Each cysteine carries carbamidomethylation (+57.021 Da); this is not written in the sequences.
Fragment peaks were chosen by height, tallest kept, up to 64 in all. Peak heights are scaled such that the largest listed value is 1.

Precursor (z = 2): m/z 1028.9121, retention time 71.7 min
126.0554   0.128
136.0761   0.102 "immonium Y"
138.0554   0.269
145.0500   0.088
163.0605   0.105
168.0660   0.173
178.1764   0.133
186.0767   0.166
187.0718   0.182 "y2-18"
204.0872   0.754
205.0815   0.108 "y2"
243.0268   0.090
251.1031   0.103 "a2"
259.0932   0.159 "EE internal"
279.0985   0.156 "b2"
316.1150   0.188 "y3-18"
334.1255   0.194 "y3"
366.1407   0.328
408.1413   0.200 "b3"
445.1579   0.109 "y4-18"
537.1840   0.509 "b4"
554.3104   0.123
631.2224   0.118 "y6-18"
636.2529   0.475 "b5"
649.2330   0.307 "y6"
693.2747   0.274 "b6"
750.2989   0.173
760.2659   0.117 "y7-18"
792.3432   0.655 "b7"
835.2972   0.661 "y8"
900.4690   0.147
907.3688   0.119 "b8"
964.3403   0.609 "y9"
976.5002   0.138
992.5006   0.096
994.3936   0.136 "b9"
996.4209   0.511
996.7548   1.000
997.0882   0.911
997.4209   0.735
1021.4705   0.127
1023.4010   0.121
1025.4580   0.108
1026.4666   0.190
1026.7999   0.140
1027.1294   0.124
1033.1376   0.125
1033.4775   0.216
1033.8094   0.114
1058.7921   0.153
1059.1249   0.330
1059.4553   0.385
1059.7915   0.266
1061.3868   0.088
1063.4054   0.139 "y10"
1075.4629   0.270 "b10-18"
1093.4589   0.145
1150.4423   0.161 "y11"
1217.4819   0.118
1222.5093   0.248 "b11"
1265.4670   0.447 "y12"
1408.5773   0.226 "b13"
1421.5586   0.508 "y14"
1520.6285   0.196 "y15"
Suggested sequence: DYEEVGVDSVEGEGEEEGE
Confidence: 0.99
Lower-ranked matches: none close
Chemical formula: C83H121N19O42 | Calculated mass: 2055.7916 Da | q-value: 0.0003 | Observed mass: 2055.810 Da | Termini: one end was not made by the enzyme | Order not shown by the fragments: D1-Y2, G12-E13, G14-E16, G18-E19

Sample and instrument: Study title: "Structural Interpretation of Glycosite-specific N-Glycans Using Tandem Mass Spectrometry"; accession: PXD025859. The sample: organism: Mus musculus; material: brain; treatment: sialidase. Digested with trypsin. Instrument: Orbitrap Fusion Lumos (fragmentation by HCD).